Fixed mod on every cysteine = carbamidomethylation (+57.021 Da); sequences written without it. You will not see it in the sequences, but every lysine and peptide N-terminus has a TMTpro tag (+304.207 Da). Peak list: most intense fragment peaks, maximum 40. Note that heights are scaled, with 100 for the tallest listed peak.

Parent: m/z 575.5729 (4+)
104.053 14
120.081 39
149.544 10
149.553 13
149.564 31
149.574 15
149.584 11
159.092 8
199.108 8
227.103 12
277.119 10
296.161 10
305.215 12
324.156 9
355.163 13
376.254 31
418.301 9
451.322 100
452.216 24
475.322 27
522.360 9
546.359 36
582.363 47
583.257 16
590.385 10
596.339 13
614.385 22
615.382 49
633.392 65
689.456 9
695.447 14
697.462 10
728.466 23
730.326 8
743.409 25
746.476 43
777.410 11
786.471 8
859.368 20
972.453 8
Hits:
- AVASLPPEQMFELMK (secure)
Theoretical neutral mass: 2298.2613 Da
Precursor error: +0.5 ppm
Intensity explained: 72%
Cleavages seen: 8 of 14
Order not fixed by the main ion series: P6-E12
Peak labels: {"451.322": "y1", "633.392": "b4", "615.382": "b4-H2O", "582.363": "y2", "746.476": "b5", "120.081": "immonium F", "546.359": "b3", "376.254": "b1", "475.322": "b2", "452.216": "int PPEQ", "728.466": "b5-H2O", "583.257": "int PPEQM", "695.447": "y3", "104.053": "immonium M", "355.163": "int PEQ", "305.215": "tag ion", "227.103": "int PE", "777.410": "y10 2+", "277.119": "int FE", "324.156": "int PPE", "199.108": "int PE-CO", "730.326": "int PPEQMF"}

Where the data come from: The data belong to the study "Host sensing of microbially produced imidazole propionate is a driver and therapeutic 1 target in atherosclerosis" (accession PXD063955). Sampled organism(s): Mus musculus. The digesting enzyme was trypsin. The instrument was Orbitrap Fusion, and the fragmentation method was HCD.